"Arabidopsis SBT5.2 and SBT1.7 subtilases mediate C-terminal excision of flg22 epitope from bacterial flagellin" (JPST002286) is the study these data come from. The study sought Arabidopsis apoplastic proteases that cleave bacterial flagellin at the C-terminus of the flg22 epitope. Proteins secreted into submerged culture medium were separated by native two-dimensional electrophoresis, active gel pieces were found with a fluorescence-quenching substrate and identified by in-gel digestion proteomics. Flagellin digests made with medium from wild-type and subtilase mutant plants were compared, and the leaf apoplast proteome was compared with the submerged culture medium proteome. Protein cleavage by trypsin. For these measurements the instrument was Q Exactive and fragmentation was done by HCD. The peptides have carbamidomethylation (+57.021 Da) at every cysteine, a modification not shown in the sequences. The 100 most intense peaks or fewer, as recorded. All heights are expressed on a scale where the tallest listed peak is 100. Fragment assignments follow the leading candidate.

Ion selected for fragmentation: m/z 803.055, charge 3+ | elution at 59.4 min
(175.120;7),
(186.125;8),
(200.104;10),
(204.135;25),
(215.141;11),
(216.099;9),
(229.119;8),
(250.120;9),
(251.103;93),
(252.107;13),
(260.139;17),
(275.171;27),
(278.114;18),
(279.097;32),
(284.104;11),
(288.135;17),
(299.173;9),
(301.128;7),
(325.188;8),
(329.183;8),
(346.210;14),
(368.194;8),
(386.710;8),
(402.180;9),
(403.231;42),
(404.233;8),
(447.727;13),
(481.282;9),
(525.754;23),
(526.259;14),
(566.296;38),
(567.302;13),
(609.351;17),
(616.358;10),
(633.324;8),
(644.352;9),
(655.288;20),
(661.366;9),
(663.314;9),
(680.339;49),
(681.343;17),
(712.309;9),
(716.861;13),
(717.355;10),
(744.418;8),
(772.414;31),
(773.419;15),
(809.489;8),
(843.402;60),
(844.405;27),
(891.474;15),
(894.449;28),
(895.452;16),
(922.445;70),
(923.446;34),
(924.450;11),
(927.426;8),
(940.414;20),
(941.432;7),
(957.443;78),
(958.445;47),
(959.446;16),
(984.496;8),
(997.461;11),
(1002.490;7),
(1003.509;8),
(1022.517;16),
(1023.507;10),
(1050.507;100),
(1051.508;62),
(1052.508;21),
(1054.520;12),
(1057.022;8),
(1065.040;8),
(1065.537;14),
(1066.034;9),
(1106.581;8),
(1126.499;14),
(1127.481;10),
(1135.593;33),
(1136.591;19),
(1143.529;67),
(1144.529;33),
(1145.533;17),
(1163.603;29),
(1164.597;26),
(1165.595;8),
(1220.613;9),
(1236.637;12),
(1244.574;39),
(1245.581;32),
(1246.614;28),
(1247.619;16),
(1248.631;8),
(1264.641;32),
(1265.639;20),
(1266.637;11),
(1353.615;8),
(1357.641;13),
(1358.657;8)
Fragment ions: 1050.507: b9 | 251.103: a2 | 957.443: y9 | 922.445: b8 | 1143.529: y10 | 1051.508: b9 13C | 843.402: y8 | 680.339: y7 | 958.445: y9 13C | 403.231: y5 | 1244.574: y11 | 566.296: y6 | 923.446: b8 13C | 1144.529: y10 13C | 1135.593: a10 | 1245.581: y11 13C | 279.097: b2 | 1264.641: b11 | 1163.603: b10 | 1246.614: b11-H2O | 894.449: a8 | 275.171: y3 | 844.405: y8 13C | 1164.597: b10 13C | 204.135: y2 | 525.754: b9++ | 1052.508: b9 13C2 | 655.288: b5 | 940.414: y9-NH3 | 1265.639: b11 13C | 1136.591: a10 13C | 278.114: internal NY | 1145.533: y10 13C2 | 681.343: y7 13C | 260.139: internal TW-CO | 288.135: internal TW | 959.446: y9 13C2 | 1247.619: b11-H2O 13C | 895.452: a8 13C | 1126.499: y10-NH3 | 1065.537: y19++ 13C | 526.259: b9++ 13C | 346.210: y4 | 252.107: a2 13C | 716.861: b12-H2O++ | 1357.641: y12 | 567.302: y6 13C | 1236.637: a11 | 215.141: internal IT | 924.450: b8 13C2 | 1266.637: b11 13C2 | 200.104: internal GAA | 712.309: b6 | 250.120: internal NY-CO | 1066.034: y19++ 13C2 | 663.314: y7-NH3 | 402.180: internal TWN | 1165.595: b10 13C2 | 186.125: y2-H2O | 329.183: y4-NH3 | 1065.040: y19++ | 404.233: y5 13C | 1248.631: b11-H2O 13C2 | 301.128: internal WN
Best hit: DYYGRGPIQITWNYNYGAAGK [almost certain, 99%]
Intensity explained: 82%
Bond coverage: 15 of 20
Protein match: Endochitinase At2g43620 (At2g43620, O22841)
Precursor neutral mass: 2406.143 Da